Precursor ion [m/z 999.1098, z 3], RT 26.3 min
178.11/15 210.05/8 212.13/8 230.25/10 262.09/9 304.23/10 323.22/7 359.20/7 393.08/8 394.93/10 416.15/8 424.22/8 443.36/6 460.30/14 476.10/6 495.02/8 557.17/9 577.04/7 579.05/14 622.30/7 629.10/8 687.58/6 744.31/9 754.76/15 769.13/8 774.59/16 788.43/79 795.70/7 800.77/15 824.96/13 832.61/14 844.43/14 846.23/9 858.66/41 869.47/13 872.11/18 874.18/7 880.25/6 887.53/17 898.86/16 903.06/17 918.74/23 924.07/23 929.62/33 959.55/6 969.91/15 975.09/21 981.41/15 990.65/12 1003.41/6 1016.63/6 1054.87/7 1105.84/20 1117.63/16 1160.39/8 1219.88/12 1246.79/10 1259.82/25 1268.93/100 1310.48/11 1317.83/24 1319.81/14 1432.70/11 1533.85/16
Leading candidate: (ac)-STQTPTQTEESTETDAETEVPSKGDER
Est. probability: 0.99
Runners-up: nothing close
Modified residues: acetylation on the N-terminus; Formula: C119H191N33O57; Precursor error: +0.5 ppm; Bond coverage: 11 of 26; Residues whose order the peaks leave open: S1-Q3, P5-Q7, T8-E13, T18-V20, P21-G24, E26-R27
Ion assignments:
178.11/15[?] 210.05/8[y(3) 2+] 212.13/8[?] 230.25/10[?] 262.09/9[?] 304.23/10[y(2)] 323.22/7[?] 359.20/7[b(3)] 393.08/8[?] 394.93/10[y(7) 2+] 416.15/8[?] 424.22/8[?] 443.36/6[b(4)-NH3] 460.30/14[b(4)] 476.10/6[?] 495.02/8[?] 557.17/9[?] 577.04/7[?] 579.05/14[?] 622.30/7[?] 629.10/8[?] 687.58/6[?] 744.31/9[?] 754.76/15[?] 769.13/8[?] 774.59/16[?] 788.43/79[y(7)] 795.70/7[?] 800.77/15[?] 824.96/13[?] 832.61/14[?] 844.43/14[?] 846.23/9[y(23) 3+] 858.66/41[?] 869.47/13[b(8)-H2O or y(8)-H2O] 872.11/18[?] 874.18/7[?] 880.25/6[?] 887.53/17[y(8) or b(8)] 898.86/16[?] 903.06/17[?] 918.74/23[?] 924.07/23[?] 929.62/33[?] 959.55/6[?] 969.91/15[?] 975.09/21[?] 981.41/15[b(18)-H2O 2+ or y(18)-H2O 2+] 990.65/12[y(18) 2+ or b(18) 2+] 1003.41/6[?] 1016.63/6[?] 1054.87/7[?] 1105.84/20[y(20) 2+] 1117.63/16[y(10)] 1160.39/8[?] 1219.88/12[?] 1246.79/10[y(11)] 1259.82/25[y(23)-H2O 2+] 1268.93/100[y(23) 2+] 1310.48/11[?] 1317.83/24[y(12)] 1319.81/14[?] 1432.70/11[y(13)] 1533.85/16[y(14)]

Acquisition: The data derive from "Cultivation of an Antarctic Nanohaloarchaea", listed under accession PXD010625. The study cultivates the Antarctic nanohaloarchaeon Candidatus Nanohaloarchaeum antarcticus and shows it depends on the haloarchaeal host Halorubrum lacusprofundi. Proteomics of an enrichment co-culture rich in the nanohaloarchaeon assessed its metabolic pathways and the very large SPEARE protein. Protein from one culture was separated by gel electrophoresis into molecular-weight slices, and each slice was analysed. Digestion enzyme: trypsin. Acquisition instrument: Orbitrap Fusion Lumos. Fragment m/z values are accurate only to about 0.5.